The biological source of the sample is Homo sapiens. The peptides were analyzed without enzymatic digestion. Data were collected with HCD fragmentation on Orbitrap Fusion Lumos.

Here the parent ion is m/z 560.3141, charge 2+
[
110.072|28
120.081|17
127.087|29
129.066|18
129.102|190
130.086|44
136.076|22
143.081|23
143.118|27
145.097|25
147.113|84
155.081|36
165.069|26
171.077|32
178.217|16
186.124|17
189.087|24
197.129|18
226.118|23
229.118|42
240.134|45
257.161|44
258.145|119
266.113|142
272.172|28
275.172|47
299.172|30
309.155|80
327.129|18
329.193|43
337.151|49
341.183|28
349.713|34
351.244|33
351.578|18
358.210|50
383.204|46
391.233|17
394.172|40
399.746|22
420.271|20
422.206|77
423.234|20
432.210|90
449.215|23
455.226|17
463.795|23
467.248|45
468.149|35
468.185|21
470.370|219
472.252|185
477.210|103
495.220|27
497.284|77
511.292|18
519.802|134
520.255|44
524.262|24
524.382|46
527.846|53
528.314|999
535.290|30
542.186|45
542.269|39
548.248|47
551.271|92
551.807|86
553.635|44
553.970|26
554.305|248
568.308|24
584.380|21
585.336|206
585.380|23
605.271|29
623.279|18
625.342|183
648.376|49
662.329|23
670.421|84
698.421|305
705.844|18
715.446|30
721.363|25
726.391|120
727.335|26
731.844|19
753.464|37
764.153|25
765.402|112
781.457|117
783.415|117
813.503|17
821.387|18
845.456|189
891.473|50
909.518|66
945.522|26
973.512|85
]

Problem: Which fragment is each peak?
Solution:
- 147.113: y1 +K
- 275.172: y2 +Q
- 422.206: y3 +M(ox)
- 535.290: y4 +I
- 648.376: y5 +I
- 472.252: b4
- 585.336: b5 +I
- 698.421: b6 +I
- 349.713: b6++
- 845.456: b7 +M(ox)
- 423.234: b7++
- 973.512: b8 +Q
- 129.102: y1-H2O
- 130.086: y1-NH3
- 257.161: y2-H2O
- 258.145: y2-NH3
- 358.210: y3-CH4SO
- 584.380: y5-CH4SO
- 455.226: b4-NH3
- 568.308: b5-NH3
- 781.457: b7-CH4SO
- 909.518: b8-CH4SO
- 670.421: a6
- 945.522: a8
- 528.314: parent-CH4SO++

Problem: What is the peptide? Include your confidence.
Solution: RVTDIIM(ox)QK
Match probability: 99%

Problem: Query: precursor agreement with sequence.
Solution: Error in ppm: +1.7 (calculated m/z 560.3132).

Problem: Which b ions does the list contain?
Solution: b4, b5, b6, b7 and b8.

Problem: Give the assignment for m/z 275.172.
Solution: The m/z 275.172 peak is y2, meaning the last 2 residues (QK), charge 1+.